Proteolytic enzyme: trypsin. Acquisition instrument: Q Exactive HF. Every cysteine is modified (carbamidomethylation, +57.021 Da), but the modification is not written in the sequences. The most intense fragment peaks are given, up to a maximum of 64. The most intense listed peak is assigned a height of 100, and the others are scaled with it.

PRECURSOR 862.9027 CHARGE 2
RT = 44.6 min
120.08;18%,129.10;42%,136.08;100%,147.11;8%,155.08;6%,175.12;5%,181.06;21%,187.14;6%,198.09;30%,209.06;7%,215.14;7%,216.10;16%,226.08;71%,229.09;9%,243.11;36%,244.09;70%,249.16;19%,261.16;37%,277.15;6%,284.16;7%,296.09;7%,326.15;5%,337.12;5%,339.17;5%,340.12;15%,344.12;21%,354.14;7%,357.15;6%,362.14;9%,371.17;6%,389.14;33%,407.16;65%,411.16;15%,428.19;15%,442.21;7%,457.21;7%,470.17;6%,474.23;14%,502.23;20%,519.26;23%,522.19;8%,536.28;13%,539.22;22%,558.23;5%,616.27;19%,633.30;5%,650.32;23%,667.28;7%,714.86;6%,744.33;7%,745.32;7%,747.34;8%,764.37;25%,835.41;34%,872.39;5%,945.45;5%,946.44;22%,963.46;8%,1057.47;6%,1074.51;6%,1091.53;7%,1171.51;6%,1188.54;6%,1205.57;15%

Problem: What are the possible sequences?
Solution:
  QDYLNQQANNQFNK (99%)

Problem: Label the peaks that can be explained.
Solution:
imm. Y 136.08
b2-H2O 226.08
b2 244.09
b3 407.16
y1-H2O 129.10
y2 261.16
int. NQ 243.11
y7 835.41
b3-H2O 389.14
y6 764.37
y5 650.32
y4-NH3 519.26
y8-NH3 946.44
b4-H2O 502.23
int. YL-CO 249.16
b5-H2O 616.27
imm. F 120.08
a2 216.10
y10 1205.57
int. QANN 428.19
y4 536.28
int. NN 229.09
y8 963.46
y1 147.11
y6-NH3 747.34
b6-NH3 745.32
int. NQQA 442.21
b6-H2O 744.33
y9 1091.53
y10-NH3 1188.54
b9-H2O 1057.47
int. NQQ 371.17
int. NNQ 357.15
y9-NH3 1074.51
b10-H2O 1171.51
int. YL 277.15
y5-NH3 633.30
b7-H2O 872.39

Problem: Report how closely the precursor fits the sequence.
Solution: The m/z calculates to 862.9030, so the error is -0.3 ppm.

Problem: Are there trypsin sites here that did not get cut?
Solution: None present.